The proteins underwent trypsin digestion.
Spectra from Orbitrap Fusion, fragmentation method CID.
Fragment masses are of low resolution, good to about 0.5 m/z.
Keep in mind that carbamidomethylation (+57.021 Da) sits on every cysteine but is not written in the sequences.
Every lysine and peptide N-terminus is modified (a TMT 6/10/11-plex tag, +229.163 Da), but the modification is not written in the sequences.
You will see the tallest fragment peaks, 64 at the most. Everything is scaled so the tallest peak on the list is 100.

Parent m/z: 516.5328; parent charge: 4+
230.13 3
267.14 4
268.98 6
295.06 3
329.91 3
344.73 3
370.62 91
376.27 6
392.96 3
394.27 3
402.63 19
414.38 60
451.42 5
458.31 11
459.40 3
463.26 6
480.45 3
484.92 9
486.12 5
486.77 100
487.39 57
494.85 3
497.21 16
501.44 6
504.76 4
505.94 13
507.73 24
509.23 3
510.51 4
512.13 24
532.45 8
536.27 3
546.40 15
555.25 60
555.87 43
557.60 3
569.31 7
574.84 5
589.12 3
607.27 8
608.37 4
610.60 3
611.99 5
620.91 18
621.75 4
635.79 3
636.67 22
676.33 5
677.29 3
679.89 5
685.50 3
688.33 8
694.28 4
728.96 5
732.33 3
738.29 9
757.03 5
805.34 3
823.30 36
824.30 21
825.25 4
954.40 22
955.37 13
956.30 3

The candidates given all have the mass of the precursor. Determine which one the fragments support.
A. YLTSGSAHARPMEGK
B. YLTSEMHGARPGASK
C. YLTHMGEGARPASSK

Answer: B
Totals of matched b and y ions: 11 for A, 25 for B and 11 for C.

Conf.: 0.99
Fragment annotation: 376.27 (y1) | 463.26 (y2) | 688.33 (y5) | 458.31 (y7^2+) | 486.77 (y8^2+) | 555.25 (y9^2+) | 370.62 (y9^3+) | 620.91 (y10^2+) | 414.38 (y10^3+) | 728.96 (y12^2+) | 607.27 (b3) | 694.28 (b4) | 823.30 (b5) | 954.40 (b6) | 574.84 (b8^2+) | 805.34 (b5-H2O) | 546.40 (b7^2+ or y9-H2O^2+) | 512.13 (prec-H2O^4+) | 608.37 (b3 isotope) | 824.30 (b5 isotope) | 955.37 (b6 isotope)